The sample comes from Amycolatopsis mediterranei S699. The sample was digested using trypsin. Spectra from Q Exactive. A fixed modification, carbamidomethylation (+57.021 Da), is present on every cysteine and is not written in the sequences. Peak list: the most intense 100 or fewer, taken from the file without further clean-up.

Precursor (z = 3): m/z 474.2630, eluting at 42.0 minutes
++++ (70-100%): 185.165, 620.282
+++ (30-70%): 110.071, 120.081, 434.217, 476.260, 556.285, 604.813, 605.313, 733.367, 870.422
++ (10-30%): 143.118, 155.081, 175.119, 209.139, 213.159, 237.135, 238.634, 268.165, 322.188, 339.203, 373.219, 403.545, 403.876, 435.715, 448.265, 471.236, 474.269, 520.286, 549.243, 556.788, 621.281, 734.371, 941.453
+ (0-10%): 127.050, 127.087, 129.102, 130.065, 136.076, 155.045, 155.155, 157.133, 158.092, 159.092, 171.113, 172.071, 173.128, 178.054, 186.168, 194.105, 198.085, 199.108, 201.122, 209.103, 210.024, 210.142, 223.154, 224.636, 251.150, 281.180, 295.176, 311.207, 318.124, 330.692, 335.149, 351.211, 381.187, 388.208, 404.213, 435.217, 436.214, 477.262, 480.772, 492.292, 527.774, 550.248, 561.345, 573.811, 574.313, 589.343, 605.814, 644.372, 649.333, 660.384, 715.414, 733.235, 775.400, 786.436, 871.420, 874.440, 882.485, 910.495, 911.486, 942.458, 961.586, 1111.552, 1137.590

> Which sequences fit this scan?
LVPGLAHLADVCR (0.99)

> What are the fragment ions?
110.071: Imm-H, 127.087: internal PG-CO, 143.118: internal GL-CO, 155.081: internal PG, 158.092: y1-NH3, 171.113: internal GL, 175.119: y1, 185.165: a2, 186.168: a2 isotope, 209.103: internal AH, 213.159: b2, 223.154: internal HL-CO, 251.150: internal HL, 268.165: internal PGL, 318.124: y2-NH3, 322.188: internal LAH, 335.149: y2, 339.203: internal PGLA, 403.545: y11^3, 403.876: y11^3 isotope, 404.213: y11^3 2nd isotope, 434.217: y3, 435.217: y3 isotope, 435.715: y7^2, 436.214: y7^2 isotope, 471.236: y8^2, 476.260: internal PGLAH, 477.262: internal PGLAH isotope, 527.774: y9^2, 549.243: y4, 550.248: y4 isotope, 556.285: y10^2, 556.788: y10^2 isotope, 589.343: internal PGLAHL, 604.813: y11^2, 605.313: y11^2 isotope, 605.814: y11^2 2nd isotope, 620.282: y5, 621.281: y5 isotope, 733.367: y6, 734.371: y6 isotope, 870.422: y7, 871.420: y7 isotope, 941.453: y8, 942.458: y8 isotope, 1111.552: y10